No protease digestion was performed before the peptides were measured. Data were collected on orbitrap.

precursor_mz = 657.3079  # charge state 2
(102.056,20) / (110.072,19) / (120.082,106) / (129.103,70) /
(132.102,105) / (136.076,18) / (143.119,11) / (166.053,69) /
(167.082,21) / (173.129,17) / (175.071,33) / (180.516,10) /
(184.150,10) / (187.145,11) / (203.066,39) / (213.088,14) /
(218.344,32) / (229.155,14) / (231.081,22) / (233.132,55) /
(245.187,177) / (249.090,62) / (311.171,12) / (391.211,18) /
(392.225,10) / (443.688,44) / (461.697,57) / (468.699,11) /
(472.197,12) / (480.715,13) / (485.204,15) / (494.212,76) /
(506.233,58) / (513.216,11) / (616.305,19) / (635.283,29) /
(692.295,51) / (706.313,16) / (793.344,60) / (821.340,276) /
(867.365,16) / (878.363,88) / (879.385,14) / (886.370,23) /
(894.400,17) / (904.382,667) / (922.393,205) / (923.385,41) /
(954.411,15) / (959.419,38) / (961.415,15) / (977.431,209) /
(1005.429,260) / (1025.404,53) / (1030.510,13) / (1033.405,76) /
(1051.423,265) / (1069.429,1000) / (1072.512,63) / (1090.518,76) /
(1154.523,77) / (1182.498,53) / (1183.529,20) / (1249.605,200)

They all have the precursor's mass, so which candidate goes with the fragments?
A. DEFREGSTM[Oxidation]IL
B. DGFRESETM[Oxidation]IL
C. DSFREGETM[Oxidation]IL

Candidate C.

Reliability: very strong
Fragment matches:
b9+ 1069.429
b8-H2O+ 904.382
b7+ 821.340
b9-H2O+ 1051.423
b9-CH4SO+ 1005.429
b8+ 922.393
y2+ 245.187
imm. F 120.082
y1+ 132.102
a10+ 1154.523
internal TM[Oxidation] 249.090
a7+ 793.344
b4+ 506.233
b8++ 461.697
b10+ 1182.498
b6+ 692.295
b2+ 203.066
a2+ 175.071
b5+ 635.283
internal TM[Oxidation]-H2O 231.081
imm. E 102.056
internal SFR 391.211
a8+ 894.400
y3+ 392.225